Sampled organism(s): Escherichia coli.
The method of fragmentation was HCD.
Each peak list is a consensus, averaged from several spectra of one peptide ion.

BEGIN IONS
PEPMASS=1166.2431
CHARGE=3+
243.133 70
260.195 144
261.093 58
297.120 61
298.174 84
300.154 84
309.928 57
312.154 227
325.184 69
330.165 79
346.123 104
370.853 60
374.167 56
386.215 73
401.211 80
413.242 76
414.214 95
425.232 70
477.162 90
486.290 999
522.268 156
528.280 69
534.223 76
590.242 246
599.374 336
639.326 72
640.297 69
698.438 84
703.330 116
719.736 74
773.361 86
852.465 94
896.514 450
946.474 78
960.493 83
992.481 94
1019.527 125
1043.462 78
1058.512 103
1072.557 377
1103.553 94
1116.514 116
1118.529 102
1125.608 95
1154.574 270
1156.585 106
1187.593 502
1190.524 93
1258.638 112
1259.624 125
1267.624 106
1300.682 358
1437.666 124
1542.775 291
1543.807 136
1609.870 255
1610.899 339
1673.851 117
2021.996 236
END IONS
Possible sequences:
#1 ITDEMLM[Oxidation]SASETLAQYSPLVLN[Deamidated]GEGMVLPELK	fairly confident, 90%
PTMs: oxidation on M7 and deamidation on N22
Formula: C152H250N34O53S3
Matched intensity: 51%
Bonds covered: 11 of 31
Protein match: NAD-dependent malic enzyme (maeA, P26616)
Residues: 482-513
Protein's organism: Escherichia coli
Order not fixed by the main ion series: I1-D3, E4-M5, M7-S17, P18-V20, G23-M26, P29-E30, L31-K32
Fragment annotation: 260.195: y2 | 486.290: y4 | 599.374: y5 | 698.438: y6 | 1072.557: y10 | 1187.593: y11 | 1300.682: y12 | 1609.870: y15 | 330.165: b3 | 590.242: b5 | 703.330: b6 | 528.280: y10-NH3++ | 312.154: b3-H2O | 243.133: int. EL | 261.093: int. EM | 298.174: int. SPL | 346.123: int. TDE | 374.167: int. EML | 477.162: int. TDEM | 1610.899: y15 iso1